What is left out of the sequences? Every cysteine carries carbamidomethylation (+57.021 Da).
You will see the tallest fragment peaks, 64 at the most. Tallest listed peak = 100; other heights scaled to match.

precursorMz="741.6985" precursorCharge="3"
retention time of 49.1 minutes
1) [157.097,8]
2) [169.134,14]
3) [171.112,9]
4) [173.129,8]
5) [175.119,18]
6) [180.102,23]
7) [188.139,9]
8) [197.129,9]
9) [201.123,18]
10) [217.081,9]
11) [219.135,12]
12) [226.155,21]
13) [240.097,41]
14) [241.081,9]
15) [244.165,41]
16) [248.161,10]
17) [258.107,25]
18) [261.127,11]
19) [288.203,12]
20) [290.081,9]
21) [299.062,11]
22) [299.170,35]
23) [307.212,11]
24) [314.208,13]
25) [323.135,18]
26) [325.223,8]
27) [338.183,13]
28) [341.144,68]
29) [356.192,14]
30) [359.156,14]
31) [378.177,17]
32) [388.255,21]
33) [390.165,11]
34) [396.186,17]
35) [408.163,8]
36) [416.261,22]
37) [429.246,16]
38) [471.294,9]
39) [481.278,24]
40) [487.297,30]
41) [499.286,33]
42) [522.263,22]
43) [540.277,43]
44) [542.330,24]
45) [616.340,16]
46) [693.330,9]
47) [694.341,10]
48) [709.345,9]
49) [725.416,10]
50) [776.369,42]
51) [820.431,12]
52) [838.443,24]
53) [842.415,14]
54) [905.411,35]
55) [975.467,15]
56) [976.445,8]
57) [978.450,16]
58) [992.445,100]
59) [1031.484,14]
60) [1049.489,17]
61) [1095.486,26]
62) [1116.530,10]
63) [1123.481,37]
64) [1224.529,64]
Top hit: KPVDEYKDCHLAQVPSHTV
Chance of being right: 85%
Formula: C97H151N27O31S
Precursor error: -2.4 ppm
Share of listed intensity explained: 18%
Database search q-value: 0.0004
Protein match: Serotransferrin (TF, P02787)
Location: 252-270
Taxon: Homo sapiens
Termini: one end was not made by the enzyme
Order not shown by the fragments: K1-P2, D4-D8, C9-L11, A12-V14, P15-S16, T18-V19
Fragment ions: 201.123: y2-H2O+, 219.135: y2+, 226.155: b2+, 307.212: b3-H2O+, 325.223: b3+, 338.183: y3-H2O+, 356.192: y3+, 522.263: y5-H2O+, 540.277: y5+, 693.330: b11++, 820.431: y8-H2O+, 838.443: y8+, 842.415: b14++, 975.467: b8+

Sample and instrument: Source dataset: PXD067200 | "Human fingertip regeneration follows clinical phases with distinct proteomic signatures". Taxon: Homo sapiens. Experimental condition: material: wound fluid; clinical group: fingertip amputation wound; treatment: silicone finger cap. Digestion protease: trypsin. Recorded on Q Exactive HF.